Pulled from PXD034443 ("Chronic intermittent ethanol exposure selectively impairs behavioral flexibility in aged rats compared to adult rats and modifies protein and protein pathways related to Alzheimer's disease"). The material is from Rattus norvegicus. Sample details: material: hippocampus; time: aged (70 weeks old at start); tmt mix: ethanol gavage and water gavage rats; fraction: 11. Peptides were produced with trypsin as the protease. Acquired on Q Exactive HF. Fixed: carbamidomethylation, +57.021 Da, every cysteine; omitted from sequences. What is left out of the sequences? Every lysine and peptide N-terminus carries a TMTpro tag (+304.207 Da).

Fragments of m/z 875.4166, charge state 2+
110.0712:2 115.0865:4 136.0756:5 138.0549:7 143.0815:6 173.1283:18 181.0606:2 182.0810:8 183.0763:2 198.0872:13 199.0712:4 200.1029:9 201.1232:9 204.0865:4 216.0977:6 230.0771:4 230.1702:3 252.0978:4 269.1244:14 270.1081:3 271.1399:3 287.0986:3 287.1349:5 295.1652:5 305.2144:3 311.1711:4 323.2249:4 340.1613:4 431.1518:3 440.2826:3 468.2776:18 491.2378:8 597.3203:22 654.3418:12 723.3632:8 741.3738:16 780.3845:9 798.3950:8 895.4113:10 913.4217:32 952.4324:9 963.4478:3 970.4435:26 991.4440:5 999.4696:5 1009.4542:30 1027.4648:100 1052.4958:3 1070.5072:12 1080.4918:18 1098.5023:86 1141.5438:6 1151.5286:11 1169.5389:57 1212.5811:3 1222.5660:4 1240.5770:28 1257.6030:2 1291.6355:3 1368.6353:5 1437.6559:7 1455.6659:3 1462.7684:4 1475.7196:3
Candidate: YEGSGDGGAAAQSLY, probability 99%
Backbone bonds with an ion: 14 of 14
From protein: Fructose-bisphosphate aldolase C (Aldoc, P09117)
Peptide ends: one end was not made by the enzyme
Stretches of unproven order: none
Identified fragments: 1027.4648 b8; 1098.5023 b9; 1169.5389 b10; 913.4217 b6; 1009.4542 y11; 1240.5770 b11; 970.4435 b7; 597.3203 b2; 1080.4918 b9-H2O; 468.2776 b1; 173.1283 int. SL-CO; 741.3738 b4; 269.1244 int. AQS-H2O; 198.0872 int. QS-H2O; 654.3418 b3; 1070.5072 a9; 1151.5286 b10-H2O; 895.4113 b6-H2O; 201.1232 int. SL; 952.4324 y10; 200.1029 int. AQ; 780.3845 y8; 723.3632 y7; 798.3950 b5; 182.0810 y1; 1437.6559 b13-H2O; 216.0977 int. QS; 143.0815 int. AA; 1141.5438 a10; 287.1349 int. AQS; 991.4440 y11-H2O; 999.4696 a8; 136.0756 Y immonium; 1368.6353 b12; 295.1652 y2; 230.0771 int. GDG; 1222.5660 b11-H2O; 115.0865 int. AA-CO; 1455.6659 b13; 305.2144 intact tag; 1212.5811 a11; 271.1399 int. AAQ; 287.0986 int. GDGG; 440.2826 a1